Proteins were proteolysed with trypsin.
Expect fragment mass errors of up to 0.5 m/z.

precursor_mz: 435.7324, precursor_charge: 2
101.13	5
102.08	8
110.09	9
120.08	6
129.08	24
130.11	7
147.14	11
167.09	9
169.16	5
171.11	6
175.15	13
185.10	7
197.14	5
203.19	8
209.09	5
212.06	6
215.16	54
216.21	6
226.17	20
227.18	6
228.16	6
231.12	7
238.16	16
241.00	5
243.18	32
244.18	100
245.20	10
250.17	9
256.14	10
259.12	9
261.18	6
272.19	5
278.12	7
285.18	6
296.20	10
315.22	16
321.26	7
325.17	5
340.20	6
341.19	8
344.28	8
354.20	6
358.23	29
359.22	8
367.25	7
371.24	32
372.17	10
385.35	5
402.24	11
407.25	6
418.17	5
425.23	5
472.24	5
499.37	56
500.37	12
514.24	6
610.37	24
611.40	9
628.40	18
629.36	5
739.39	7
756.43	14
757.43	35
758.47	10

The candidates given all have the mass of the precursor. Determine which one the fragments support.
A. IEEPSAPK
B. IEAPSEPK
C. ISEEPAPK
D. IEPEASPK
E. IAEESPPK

The peptide is IEEPSAPK (A). The matched b and y ions number 10 for A, 5 for B, 4 for C, 7 for D and 5 for E.

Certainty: 0.99
Interpreted peaks: {"y1-H2O+": 129.08, "y1+": 147.14, "a2+": 215.16, "y2-H2O+": 226.17, "b2+": 243.18, "y2+": 244.18, "y5++": 250.17, "y3+": 315.22, "a3+": 344.28, "b3-H2O+": 354.20, "b3+": 372.17, "y4+": 402.24, "y5+": 499.37, "y5+ isotope": 500.37, "y6-H2O+": 610.37, "y6-H2O+ isotope": 611.40, "y6+": 628.40, "y6+ isotope": 629.36, "y7-H2O+": 739.39, "y7+": 757.43, "y7+ isotope": 758.47}